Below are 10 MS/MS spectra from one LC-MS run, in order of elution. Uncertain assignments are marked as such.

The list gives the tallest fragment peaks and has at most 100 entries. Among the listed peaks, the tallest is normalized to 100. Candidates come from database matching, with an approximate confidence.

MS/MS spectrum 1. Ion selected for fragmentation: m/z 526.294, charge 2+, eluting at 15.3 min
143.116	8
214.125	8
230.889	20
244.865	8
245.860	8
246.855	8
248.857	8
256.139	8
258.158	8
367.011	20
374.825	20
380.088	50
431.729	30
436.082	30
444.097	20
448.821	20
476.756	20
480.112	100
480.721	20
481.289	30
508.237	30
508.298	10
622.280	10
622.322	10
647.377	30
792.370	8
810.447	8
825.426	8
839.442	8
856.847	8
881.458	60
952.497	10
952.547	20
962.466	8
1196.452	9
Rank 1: VAAYDTVGKK
Posterior probability: 70%
Also possible: something unlisted (30%)
Neutral mass: 1050.573 Da
Marked peaks:
m/z 143.116: a2+
m/z 258.158: y5-NH3++
m/z 476.756: y9++
m/z 647.377: y6+
m/z 810.447: y7+
m/z 881.458: y8+
m/z 952.497: y9+

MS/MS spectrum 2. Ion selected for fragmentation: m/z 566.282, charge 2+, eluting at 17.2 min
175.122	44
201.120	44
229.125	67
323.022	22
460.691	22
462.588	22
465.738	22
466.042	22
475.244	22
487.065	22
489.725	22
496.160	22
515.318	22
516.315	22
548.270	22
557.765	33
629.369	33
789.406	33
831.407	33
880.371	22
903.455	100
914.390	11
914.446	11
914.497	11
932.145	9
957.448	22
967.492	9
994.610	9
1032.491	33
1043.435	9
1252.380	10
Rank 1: VENC(+57.02)NQVIR
Posterior probability: 90%
Also possible: none
Mods: carbamidomethylation on C4
Bond coverage: 5 of 8
Neutral mass: 1130.549 Da
Marked peaks:
m/z 175.122: y1+
m/z 201.120: a2+
m/z 557.765: parent-NH3++
m/z 629.369: y5+
m/z 789.406: y6+
m/z 903.455: y7+
m/z 957.448: b8+
m/z 1032.491: y8+

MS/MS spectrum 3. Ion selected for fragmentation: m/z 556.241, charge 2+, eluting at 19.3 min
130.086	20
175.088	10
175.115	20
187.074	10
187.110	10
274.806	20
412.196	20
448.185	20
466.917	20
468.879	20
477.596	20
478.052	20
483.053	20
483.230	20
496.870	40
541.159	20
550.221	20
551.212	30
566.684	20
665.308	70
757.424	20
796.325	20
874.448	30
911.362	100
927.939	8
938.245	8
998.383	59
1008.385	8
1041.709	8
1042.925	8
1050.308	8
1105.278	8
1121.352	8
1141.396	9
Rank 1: ISDMNMDASK
Posterior probability: 80%
Also possible: something unlisted (20%)
Neutral mass: 1110.467 Da
Marked peaks:
m/z 130.086: y1-NH3+
m/z 796.325: y7+
m/z 911.362: y8+
m/z 998.383: y9+

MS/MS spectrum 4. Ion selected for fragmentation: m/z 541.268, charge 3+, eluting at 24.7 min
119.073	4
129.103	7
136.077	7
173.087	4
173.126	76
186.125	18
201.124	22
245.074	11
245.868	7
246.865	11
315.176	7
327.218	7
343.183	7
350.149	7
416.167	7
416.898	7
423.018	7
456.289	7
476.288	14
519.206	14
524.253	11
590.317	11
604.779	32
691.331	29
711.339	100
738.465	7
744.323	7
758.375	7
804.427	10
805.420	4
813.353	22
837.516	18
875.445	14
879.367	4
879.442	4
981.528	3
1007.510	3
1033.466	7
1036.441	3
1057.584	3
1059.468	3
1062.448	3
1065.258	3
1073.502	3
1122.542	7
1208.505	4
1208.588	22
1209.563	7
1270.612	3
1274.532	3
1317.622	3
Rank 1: TVNVSDMAITDDGKR
Posterior probability: 75%
Also possible: something unlisted (25%)
Neutral mass: 1620.782 Da
Marked peaks:
m/z 173.126: a2+
m/z 186.125: int(GK)
m/z 201.124: b2+
m/z 604.779: y11++
m/z 691.331: y6+
m/z 711.339: y13++
m/z 804.427: y7+
m/z 875.445: y8+

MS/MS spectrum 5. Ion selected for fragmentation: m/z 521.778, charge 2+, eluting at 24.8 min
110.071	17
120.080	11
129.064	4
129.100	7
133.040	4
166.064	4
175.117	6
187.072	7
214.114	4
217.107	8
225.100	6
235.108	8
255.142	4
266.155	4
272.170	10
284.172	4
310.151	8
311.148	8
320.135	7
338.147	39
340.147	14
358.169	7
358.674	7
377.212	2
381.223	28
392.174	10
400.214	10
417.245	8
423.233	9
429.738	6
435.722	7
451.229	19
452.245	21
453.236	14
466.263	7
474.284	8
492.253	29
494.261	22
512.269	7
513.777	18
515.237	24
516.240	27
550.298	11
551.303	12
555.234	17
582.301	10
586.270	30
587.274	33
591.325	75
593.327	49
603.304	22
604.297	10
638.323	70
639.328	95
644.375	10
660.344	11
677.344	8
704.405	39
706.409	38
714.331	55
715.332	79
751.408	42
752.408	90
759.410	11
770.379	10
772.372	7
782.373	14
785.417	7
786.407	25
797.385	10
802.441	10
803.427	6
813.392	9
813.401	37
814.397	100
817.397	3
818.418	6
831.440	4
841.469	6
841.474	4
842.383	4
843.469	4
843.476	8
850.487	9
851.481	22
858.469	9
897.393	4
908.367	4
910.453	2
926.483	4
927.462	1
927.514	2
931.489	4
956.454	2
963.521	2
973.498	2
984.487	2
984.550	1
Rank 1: unknown
Neutral mass: 1041.541 Da

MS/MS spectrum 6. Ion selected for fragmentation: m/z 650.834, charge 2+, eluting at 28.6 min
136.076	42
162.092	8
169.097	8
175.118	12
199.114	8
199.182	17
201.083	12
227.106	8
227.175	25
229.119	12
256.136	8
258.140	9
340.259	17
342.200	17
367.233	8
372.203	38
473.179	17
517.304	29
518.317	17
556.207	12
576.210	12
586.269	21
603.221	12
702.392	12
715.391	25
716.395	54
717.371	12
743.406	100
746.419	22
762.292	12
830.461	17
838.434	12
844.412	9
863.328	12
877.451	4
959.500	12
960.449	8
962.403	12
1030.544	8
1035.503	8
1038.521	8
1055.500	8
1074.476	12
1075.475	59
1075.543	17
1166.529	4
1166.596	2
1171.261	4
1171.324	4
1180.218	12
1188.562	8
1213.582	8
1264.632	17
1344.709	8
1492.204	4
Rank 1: LLDEDPAIMQR
Posterior probability: 45%
Also possible: something unlisted (55%)
Neutral mass: 1299.653 Da
Marked peaks:
m/z 175.118: y1+
m/z 199.182: a2+
m/z 227.175: b2+
m/z 342.200: b3+
m/z 586.269: b5+
m/z 715.391: y6+
m/z 1074.476: y9+

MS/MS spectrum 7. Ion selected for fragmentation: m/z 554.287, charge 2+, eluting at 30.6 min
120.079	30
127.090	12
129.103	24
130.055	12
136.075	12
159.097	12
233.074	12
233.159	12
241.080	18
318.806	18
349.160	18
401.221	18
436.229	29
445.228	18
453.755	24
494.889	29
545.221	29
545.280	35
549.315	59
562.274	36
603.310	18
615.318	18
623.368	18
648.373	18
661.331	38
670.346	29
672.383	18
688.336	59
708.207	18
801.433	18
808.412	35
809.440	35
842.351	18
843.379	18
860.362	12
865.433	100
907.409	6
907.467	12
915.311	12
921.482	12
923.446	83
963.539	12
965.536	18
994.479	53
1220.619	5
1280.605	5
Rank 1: LADC(+57.02)VIGFGR
Posterior probability: 95%
Also possible: none
Mods: carbamidomethylation on C4
Bond coverage: 6 of 9
Neutral mass: 1106.559 Da
Marked peaks:
m/z 120.079: imm(F)
m/z 436.229: y4+
m/z 545.280: parent-H2O++
m/z 549.315: y5+
m/z 648.373: y6+
m/z 808.412: y7+
m/z 923.446: y8+
m/z 994.479: y9+

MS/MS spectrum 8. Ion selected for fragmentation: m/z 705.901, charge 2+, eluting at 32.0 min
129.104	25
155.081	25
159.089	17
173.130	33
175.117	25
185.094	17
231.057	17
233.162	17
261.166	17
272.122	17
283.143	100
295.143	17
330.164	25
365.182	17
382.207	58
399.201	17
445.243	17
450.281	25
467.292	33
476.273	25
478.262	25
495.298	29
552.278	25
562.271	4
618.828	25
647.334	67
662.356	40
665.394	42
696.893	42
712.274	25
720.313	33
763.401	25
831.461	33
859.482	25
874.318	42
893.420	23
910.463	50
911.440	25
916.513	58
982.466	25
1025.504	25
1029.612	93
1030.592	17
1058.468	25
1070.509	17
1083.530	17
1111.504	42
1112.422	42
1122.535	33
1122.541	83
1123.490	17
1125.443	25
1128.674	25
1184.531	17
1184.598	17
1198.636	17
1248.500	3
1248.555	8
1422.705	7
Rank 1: unidentified
Neutral mass: 1409.787 Da

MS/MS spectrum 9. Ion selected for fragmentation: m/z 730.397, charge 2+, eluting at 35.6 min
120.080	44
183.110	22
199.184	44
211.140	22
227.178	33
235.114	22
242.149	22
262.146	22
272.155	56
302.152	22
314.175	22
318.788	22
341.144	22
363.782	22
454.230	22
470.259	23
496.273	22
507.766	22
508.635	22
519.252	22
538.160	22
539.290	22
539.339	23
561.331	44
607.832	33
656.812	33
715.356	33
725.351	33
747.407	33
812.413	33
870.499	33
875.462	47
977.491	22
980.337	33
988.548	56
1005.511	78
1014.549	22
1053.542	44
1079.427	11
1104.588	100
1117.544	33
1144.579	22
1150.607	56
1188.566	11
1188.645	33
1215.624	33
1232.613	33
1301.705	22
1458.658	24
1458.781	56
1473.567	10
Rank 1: SAIAELQSVVAESR
Posterior probability: 70%
Also possible: something unlisted (30%)
Neutral mass: 1458.779 Da
Marked peaks:
m/z 262.146: y2+
m/z 272.155: b3+
m/z 454.230: b5-H2O+
m/z 747.407: y7+
m/z 875.462: y8+
m/z 988.548: y9+
m/z 1188.645: y11+
m/z 1301.705: y12+

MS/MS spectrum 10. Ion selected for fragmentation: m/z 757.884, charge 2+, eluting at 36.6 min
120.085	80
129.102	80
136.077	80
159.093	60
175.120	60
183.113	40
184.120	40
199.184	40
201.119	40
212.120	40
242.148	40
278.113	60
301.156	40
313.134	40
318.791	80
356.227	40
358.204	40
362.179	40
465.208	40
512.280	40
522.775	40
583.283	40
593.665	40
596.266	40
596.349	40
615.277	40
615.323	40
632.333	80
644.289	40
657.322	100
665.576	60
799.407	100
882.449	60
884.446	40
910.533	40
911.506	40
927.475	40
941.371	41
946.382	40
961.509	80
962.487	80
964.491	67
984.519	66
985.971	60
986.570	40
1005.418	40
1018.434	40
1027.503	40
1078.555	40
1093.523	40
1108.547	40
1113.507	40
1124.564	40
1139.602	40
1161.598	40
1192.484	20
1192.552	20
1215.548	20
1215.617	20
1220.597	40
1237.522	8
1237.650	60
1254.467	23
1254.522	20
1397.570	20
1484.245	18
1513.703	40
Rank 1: not identified
Neutral mass: 1513.753 Da

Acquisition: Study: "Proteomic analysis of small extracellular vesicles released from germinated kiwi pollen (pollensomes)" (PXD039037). The sample is from Actinidia chinensis. Experimental condition: material: extracellular vesicles from pollen; treatment: germinated pollen; medium: germination medium (10% sucrose, boric acid, calcium nitrate). The protein sample was treated with trypsin for digestion. Acquisition instrument: TripleTOF 6600.